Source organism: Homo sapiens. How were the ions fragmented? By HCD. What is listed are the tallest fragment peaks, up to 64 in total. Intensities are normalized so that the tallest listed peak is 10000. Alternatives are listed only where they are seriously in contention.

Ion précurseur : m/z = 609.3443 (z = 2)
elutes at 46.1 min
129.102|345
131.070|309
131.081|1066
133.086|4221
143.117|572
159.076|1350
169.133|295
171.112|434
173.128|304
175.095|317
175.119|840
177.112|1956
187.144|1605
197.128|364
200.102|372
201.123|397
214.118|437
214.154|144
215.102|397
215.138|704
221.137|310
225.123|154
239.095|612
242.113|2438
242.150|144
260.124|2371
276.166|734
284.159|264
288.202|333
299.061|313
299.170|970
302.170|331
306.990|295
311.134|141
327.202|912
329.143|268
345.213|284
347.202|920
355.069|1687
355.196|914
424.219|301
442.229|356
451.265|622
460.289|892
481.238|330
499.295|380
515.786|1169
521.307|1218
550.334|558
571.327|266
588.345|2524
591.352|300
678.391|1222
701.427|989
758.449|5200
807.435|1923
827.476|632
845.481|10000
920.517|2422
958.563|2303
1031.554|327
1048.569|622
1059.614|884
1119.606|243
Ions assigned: 175.119 is y1, 276.166 is y2, 347.202 is y3, 460.289 is y4, 588.345 is y5, 701.427 is y6, 758.449 is y7, 845.481 is y8, 958.563 is y9, 1059.614 is y10, 159.076 is b2, 260.124 is b3, 827.476 is y8-H2O, 521.307 is y10-H2O²⁺, 242.113 is b3-H2O, 355.196 is b4-H2O, 442.229 is b5-H2O, 131.081 is a2, 143.117 is int. GI-CO, 171.112 is int. GI, 173.128 is int. LS-CO, 187.144 is int. TL-CO, 197.128 is int. TL-H2O, 201.123 is int. LS, 214.154 is int. IQ-CO, 215.138 is int. TL, 242.150 is int. IQ, 284.159 is int. TLS-H2O, 299.170 is int. GIQ, 302.170 is int. TLS
Proposed sequence: SATLSGIQLATR
Confidence: 0.99
Alternatives: nothing close
Bond coverage: 10 of 11 | Protein: Early estrogen-induced gene 1 protein (EEIG1, Q5T9C2) | Position in protein: 359-370 | Precursor neutral mass: 1216.674 Da | Order taken from the database: S1-A2